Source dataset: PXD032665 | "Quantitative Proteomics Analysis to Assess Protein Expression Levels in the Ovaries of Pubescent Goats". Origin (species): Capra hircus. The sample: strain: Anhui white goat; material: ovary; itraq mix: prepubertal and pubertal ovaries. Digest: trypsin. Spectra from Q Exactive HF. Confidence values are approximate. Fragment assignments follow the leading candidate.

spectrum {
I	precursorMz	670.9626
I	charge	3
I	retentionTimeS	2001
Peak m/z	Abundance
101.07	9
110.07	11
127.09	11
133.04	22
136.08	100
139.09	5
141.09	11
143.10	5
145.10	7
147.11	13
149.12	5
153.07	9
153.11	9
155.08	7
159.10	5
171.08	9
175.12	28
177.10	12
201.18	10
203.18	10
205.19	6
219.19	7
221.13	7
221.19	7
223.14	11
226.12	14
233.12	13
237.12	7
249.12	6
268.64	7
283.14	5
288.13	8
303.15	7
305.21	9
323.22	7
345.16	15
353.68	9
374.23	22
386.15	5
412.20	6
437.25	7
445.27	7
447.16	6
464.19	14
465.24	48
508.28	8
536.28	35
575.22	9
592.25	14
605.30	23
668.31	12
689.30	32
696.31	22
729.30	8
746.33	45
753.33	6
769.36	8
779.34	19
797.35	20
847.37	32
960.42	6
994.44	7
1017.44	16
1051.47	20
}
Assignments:
- Imm-Q, 101.07
- int GP-CO, 127.09
- Imm-C(cam), 133.04
- Imm-Y, 136.08
- int GP, 155.08
- y1, 175.12
- int FT-CO, 221.13
- int PQ, 226.12
- int FT, 249.12
- int GPQ, 283.14
- y5^2, 345.16
- int PQC(cam), 386.15
- a1, 437.25
- y3-NH3, 447.16
- y3, 464.19
- b1, 465.24
- a2, 508.28
- b2, 536.28
- y4-NH3, 575.22
- y4, 592.25
- a3, 668.31
- y5, 689.30
- b3, 696.31
- y6-NH3, 729.30
- y6, 746.33
- a4, 769.36
- b4-H2O, 779.34
- b4, 797.35
- y7, 847.37
- b5, 960.42
- y8, 994.44
- b6, 1017.44
- y9, 1051.47
Leading candidate: (itraq8)-C(cam)AC(cam)TYGFTGPQC(cam)ER (confidence 0.99)
PTMs: an iTRAQ 8-plex tag on the N-terminus, carbamidomethylation on C1, carbamidomethylation on C3 and carbamidomethylation on C12; Molecular formula: C76[13C]7H127N24[15N]O27S3; Monoisotopic mass: 2009.8701 Da; Precursor error: -2.0 ppm; Matched intensity: 68%; Stretches of unproven order: C12-E13